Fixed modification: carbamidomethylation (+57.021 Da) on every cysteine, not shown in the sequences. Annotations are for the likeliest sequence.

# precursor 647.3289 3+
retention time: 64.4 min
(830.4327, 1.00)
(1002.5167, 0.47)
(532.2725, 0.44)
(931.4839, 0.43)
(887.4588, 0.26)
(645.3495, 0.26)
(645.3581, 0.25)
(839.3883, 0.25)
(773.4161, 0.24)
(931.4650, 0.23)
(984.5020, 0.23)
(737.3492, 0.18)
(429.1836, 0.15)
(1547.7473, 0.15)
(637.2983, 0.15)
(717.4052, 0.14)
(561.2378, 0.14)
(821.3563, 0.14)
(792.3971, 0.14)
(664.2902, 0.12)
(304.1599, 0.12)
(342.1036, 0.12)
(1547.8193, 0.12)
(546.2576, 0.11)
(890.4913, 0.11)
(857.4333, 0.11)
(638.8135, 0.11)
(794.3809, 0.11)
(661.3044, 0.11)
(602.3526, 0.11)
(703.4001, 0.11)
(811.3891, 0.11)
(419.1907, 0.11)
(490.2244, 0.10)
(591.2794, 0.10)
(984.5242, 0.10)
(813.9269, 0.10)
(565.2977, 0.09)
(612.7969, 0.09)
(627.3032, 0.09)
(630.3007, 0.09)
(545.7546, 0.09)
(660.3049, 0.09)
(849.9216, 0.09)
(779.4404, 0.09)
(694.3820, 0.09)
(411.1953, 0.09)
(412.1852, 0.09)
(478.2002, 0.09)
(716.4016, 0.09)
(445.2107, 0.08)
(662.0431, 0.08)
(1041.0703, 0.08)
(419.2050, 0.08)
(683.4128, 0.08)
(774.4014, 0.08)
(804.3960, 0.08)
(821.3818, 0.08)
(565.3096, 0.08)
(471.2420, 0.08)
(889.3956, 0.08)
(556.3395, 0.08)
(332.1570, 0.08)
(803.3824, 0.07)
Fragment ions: y2 +ER 304.16; y3 +D 419.19; y4 +L 532.27; y5 +I 645.36; y6 +A 716.40; y7 +G 773.42; y8 +G 830.43; y9 +T 931.48; y10 +A 1002.52; b4 490.22; b5 +F 637.30; b7 +TT 839.39; y10-H2O 984.50; y15-H2O 1547.75; y15-H2O 2+ 774.40; b7-H2O 821.38; internal-ILDE 471.24
ID: FLNDFTTVATGGAILDER
P(correct): 99%
Modifications: none
Molecular formula: C86H134N22O29
Calculated mass: 1938.9687 Da
Mass error: -2.0 ppm
Explained intensity: 45%
Measured neutral mass: 1938.965 Da
Order not fixed by the main ion series: F1-D4, E17-R18

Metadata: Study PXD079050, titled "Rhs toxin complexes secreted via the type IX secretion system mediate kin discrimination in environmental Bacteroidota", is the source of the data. Sample species: Chryseobacterium nematophagum. Sample conditions: material: culture supernatant (secreted proteins); genotype: wild type; time: overnight culture; extract: TCA precipitation. The proteins underwent trypsin digestion. Analysis was carried out on timsTOF HT.